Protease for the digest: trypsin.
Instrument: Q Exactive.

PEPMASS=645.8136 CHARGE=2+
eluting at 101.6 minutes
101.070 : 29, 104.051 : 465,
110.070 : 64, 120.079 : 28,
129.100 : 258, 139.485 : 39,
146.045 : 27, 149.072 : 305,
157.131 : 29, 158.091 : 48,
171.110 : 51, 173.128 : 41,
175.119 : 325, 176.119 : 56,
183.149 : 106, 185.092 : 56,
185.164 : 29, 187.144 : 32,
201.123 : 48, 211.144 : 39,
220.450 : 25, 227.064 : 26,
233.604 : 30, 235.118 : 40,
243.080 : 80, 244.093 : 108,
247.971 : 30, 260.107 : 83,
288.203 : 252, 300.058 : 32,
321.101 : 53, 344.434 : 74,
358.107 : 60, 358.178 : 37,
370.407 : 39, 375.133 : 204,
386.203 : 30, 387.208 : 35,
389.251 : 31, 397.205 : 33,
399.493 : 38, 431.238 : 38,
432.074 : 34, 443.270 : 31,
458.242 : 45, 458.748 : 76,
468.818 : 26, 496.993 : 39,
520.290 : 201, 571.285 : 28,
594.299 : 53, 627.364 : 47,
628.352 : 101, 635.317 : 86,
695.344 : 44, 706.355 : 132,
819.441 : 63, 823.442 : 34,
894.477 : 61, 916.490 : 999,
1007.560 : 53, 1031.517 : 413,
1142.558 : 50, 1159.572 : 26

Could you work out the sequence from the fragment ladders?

Precursor at m/z 645.8136 and 2+, hence neutral mass 1289.613 Da.

In the y series, reading runs from the C-terminus and begins at water plus a proton (19.018):
y1 175.119: +156.101 = R
y3 389.251: +214.132 = a gap that may be L/I + T (this step gives no order)
y4 520.290: +131.039 = M
y5 635.317: +115.027 = D
y6 706.355: +71.038 = A
y7 819.441: +113.086 = L/I
y8 916.490: +97.049 = P
y9 1031.517: +115.027 = D
y10 1159.572: +128.055 = Q
What is left from the last y ion to MH+: 131.05 = M

b series, N-terminal residue first, counted from a proton (1.007):
b2 260.107: +259.100 = a gap that may be C + R, or M + Q (this step gives no order)
b3 375.133: +115.026 = D

Combined: MQDPLADM(214.132 Da)R. These steps give only the mass of each gap. Mass does not tell L from I, so L stands for either.

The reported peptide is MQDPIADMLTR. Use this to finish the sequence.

The gap of 214.132 is LT, calculated 214.132.
Total: 1289.611 Da calculated, 1289.613 Da from the precursor.

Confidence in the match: 0.98
Matched peaks: 101.07 imm. Q | 104.05 imm. M | 158.09 y(1)-NH3+ | 175.12 y(1)+ | 183.15 int. PI-CO | 211.14 int. PI | 243.08 b(2)-NH3+ | 244.09 int. QD | 260.11 b(2)+ | 358.11 b(3)-NH3+ | 375.13 b(3)+ | 389.25 y(3)+ | 397.21 int. DPIA | 458.75 y(8)++ | 520.29 y(4)+ | 571.29 y(10)-H2O++ | 635.32 y(5)+ | 706.36 y(6)+ | 819.44 y(7)+ | 916.49 y(8)+ | 1031.52 y(9)+ | 1142.56 y(10)-NH3+ | 1159.57 y(10)+